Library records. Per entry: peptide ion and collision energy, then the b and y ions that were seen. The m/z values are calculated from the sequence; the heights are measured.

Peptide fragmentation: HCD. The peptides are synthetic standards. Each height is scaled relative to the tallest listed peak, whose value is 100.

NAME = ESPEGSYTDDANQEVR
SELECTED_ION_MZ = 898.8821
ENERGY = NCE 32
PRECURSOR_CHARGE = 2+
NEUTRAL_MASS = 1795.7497
Peak|m/z|INTENSITY %|label
1|175.119|28|y1
2|217.082|6|b2
3|274.187|27|y2
4|314.135|4|b3
5|403.230|13|y3
6|443.177|3|b4
7|500.199|3|b5
8|531.289|12|y4
9|587.231|3|b6
10|645.331|20|y5
11|716.369|45|y6
12|742.318|2|y13++
13|750.294|11|b7
14|790.845|84|y14++
15|831.396|43|y7
16|834.361|3|y15++
17|946.422|52|y8
18|1047.470|100|y9
19|1210.533|66|y10
20|1297.566|32|y11
21|1354.587|68|y12
22|1483.630|20|y13
23|1580.682|6|y14

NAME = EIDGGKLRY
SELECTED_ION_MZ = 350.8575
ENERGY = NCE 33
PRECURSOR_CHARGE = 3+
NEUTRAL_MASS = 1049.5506
Peak|m/z|INTENSITY %|label
1|182.081|6|y1
2|290.184|10|y4++
3|318.695|27|y5++
4|338.182|21|y2
5|347.206|80|y6++
6|404.719|41|y7++
7|451.266|100|y3
8|579.361|18|y4
9|636.383|20|y5
10|693.404|19|y6
11|808.431|8|y7

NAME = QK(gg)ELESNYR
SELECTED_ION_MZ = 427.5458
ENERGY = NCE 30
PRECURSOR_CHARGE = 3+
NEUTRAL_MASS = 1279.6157
Peak|m/z|INTENSITY %|label
1|175.119|18|y1
2|250.627|1|b3++
3|270.132|2|y4++
4|338.182|24|y2
5|371.204|2|b2
6|391.196|2|y6++
7|452.225|28|y3
8|500.246|7|b3
9|539.257|100|y4
10|613.330|3|b4
11|668.300|24|y5
12|742.373|1|b5
13|781.384|5|y6
14|910.427|3|y7

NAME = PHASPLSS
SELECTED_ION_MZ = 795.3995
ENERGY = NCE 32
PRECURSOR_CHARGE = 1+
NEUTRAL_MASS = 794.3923
Peak|m/z|INTENSITY %|label
1|235.119|100|b2
2|306.156|27|b3
3|393.188|70|b4
4|403.219|25|y4
5|490.251|18|y5
6|603.325|11|b6
7|690.357|14|b7
8|698.347|20|y7

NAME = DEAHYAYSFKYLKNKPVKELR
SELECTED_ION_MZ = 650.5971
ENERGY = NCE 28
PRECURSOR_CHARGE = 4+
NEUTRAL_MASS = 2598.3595
Peak|m/z|INTENSITY %|label
1|175.119|15|y1
2|245.077|40|b2
3|288.203|45|y2
4|371.235|70|y6++
5|417.246|10|y3
6|453.173|30|b4
7|463.286|15|y11+++
8|492.303|10|y8++
9|505.984|15|y12+++
10|545.341|20|y4
11|555.007|5|y13+++
12|556.351|25|y9++
13|584.017|5|y14+++
14|612.893|35|y10++
15|616.236|15|b5
16|620.309|50|b15+++
17|638.372|20|y15+++
18|644.409|5|y5
19|662.051|50|y16+++
20|685.683|15|b17+++
21|687.273|25|b6
22|688.301|15|b11++
23|694.425|100|y11++
24|716.405|75|y17+++
25|728.381|10|b18+++
26|741.462|85|y6
27|744.843|10|b12++
28|758.472|25|y12++
29|762.092|60|y18+++
30|771.395|20|b19+++
31|785.771|45|y19+++
32|808.891|10|b13++
33|832.006|5|y13++
34|850.337|15|b7
35|865.912|5|b14++
36|875.522|10|y14++
37|929.960|15|b15++
38|937.369|15|b8
39|957.054|5|y15++
40|983.600|5|y8
41|992.573|10|y16++
42|1074.104|5|y17++
43|1084.437|10|b9

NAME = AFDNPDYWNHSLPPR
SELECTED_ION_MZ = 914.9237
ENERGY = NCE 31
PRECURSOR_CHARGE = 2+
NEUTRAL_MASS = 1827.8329
Peak|m/z|INTENSITY %|label
1|175.119|15|y1
2|219.113|17|b2
3|272.172|10|y2
4|334.140|17|b3
5|369.224|100|y3
6|448.183|7|b4
7|482.309|12|y4
8|503.764|2|y8++
9|569.341|19|y5
10|585.296|6|y9++
11|660.262|3|b6
12|691.336|36|y11++
13|706.399|20|y6
14|748.357|7|y12++
15|805.871|3|y13++
16|820.442|28|y7
17|823.326|3|b7
18|879.405|2|y14++
19|1006.522|32|y8
20|1169.585|24|y9
21|1260.507|4|b10
22|1284.612|12|y10
23|1347.539|6|b11
24|1381.665|39|y11
25|1460.623|5|b12
26|1495.708|3|y12
27|1610.735|4|y13